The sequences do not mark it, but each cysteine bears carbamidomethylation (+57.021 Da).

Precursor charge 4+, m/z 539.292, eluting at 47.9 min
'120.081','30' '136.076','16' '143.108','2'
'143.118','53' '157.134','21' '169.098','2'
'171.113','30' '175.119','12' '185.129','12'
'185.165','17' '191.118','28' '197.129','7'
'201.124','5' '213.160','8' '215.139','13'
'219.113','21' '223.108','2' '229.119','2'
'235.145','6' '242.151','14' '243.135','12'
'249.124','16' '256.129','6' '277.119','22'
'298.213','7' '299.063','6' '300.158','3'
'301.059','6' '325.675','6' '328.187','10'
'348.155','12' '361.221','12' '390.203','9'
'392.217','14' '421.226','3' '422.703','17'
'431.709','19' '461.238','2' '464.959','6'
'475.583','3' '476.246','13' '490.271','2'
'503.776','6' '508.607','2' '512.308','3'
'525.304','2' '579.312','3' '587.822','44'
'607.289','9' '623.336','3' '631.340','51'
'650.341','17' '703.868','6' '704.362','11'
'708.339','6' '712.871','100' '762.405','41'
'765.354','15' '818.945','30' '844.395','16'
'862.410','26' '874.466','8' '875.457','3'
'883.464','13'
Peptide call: GLAFELVYSPAIKDSTMRR - 0.99
Modifications: none
Elemental formula: C96H156N26O28S
Calculated monoisotopic mass: 2153.1303 Da
Explained intensity: 77%
Bond coverage: 11 of 18
Neutral mass: 2153.139 Da
Stretches of unproven order: G1-L2, P10-A11, I12-D14, S15-R18
Peak assignments: 175.119 = y1 | 650.341 = y5 | 325.675 = y5(2+) | 503.776 = y8(2+) | 587.822 = y10(2+) | 392.217 = y10(3+) | 421.226 = y11(3+) | 712.871 = y12(2+) | 475.583 = y12(3+) | 762.405 = y13(2+) | 508.607 = y13(3+) | 818.945 = y14(2+) | 883.464 = y15(2+) | 171.113 = b2 | 242.151 = b3 | 631.340 = b6 | 579.312 = y10-17(2+) | 703.868 = y12-18(2+) | 704.362 = y12-17(2+) | 874.466 = y15-18(2+) | 143.118 = a2 | 157.134 = internal-LA-28 | 169.098 = internal-PA | 185.129 = internal-LA | 185.165 = internal-LV-28 | 191.118 = internal-AF-28 | 213.160 = internal-LV | 215.139 = internal-EL-28 | 219.113 = internal-AF | 243.135 = internal-EL | 249.124 = internal-FE-28 | 256.129 = internal-SPA | 277.119 = internal-FE | 348.155 = internal-AFE | 390.203 = internal-FEL | 461.238 = internal-LAFE | 525.304 = internal-PAIKD | 120.081 = Imm-F | 136.076 = Imm-Y

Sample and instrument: Species of origin: Homo sapiens. Proteins were proteolysed with trypsin. Fragmentation was carried out by HCD.